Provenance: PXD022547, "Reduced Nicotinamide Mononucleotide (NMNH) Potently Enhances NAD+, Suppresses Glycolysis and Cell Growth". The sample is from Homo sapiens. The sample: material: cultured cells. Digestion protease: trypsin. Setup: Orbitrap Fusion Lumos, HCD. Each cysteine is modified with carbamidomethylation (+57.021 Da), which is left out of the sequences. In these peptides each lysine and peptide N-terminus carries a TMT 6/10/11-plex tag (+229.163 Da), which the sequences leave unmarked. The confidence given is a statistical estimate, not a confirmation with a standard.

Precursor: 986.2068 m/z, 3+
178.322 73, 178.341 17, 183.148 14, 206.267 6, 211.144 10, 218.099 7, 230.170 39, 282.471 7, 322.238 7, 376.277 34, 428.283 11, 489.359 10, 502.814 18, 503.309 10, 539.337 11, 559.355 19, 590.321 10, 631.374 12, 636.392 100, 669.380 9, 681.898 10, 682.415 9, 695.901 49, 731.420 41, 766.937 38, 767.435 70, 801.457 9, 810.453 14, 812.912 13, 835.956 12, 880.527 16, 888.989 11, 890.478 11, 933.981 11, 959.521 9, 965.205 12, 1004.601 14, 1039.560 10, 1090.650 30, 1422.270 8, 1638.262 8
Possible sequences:
  SKSTAALSGEAASCSPIIMPYK | firm
Calculated monoisotopic mass: 2955.6018 Da
Mass error: -1.1 ppm
Matched intensity: 68%
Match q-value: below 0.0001
Species: Homo sapiens
What each peak is:
ion	m/z
int PI-CO	183.148
int PI	211.144
whole tag	230.170
y1	376.277
b6²⁺	502.814
y2	539.337
b7²⁺	559.355
b9²⁺	631.374
y3	636.392
b10²⁺	695.901
b11²⁺	731.420
b12²⁺	766.937
y4	767.435
b13-H2O²⁺	801.457
b13²⁺	810.453
y5	880.527
b14²⁺	890.478
b15²⁺	933.981
b6	1004.601
y7	1090.650